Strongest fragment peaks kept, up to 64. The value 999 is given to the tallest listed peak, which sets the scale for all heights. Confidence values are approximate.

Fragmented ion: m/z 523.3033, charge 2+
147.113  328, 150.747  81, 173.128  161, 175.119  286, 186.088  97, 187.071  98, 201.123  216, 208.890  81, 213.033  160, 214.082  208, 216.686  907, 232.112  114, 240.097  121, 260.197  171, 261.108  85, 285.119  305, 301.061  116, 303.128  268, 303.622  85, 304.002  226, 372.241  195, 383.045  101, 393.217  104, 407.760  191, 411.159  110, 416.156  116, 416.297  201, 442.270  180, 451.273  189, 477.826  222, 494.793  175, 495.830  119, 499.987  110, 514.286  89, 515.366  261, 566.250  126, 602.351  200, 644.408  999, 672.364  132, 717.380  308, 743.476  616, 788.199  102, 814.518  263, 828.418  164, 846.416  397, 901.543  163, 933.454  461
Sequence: GSSAVEVLKR (high, 99%)
PTMs: none; Theoretical neutral mass: 1044.5928 Da; Error: -0.7 ppm; Cleavages seen: 8 of 9
Peaks accounted for: 175.119: y1+, 214.082: b3-H2O+, 285.119: b4-H2O+, 303.128: b4+, 372.241: y6++, 407.760: y7++, 416.297: y3+, 442.270: y8-H2O++, 451.273: y8++, 494.793: y9++, 515.366: y4+, 644.408: y5+, 743.476: y6+, 814.518: y7+, 901.543: y8+
Likely also present: LSEDVEQVK [z=2] - 147.113: y1+, 201.123: b2+, 602.351: y5+, 717.380: y6+, 846.416: y7+, 933.454: y8+

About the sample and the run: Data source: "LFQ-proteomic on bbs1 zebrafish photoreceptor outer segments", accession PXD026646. The sample under study is from Danio rerio. The sample: material: photoreceptor outer segments (retina); genotype: bbs1 knockout; time: adult, 5 months; extract: sucrose gradient enriched outer segments. Enzyme: trypsin. The fragmentation method was HCD, and the measurements were made on Q Exactive HF.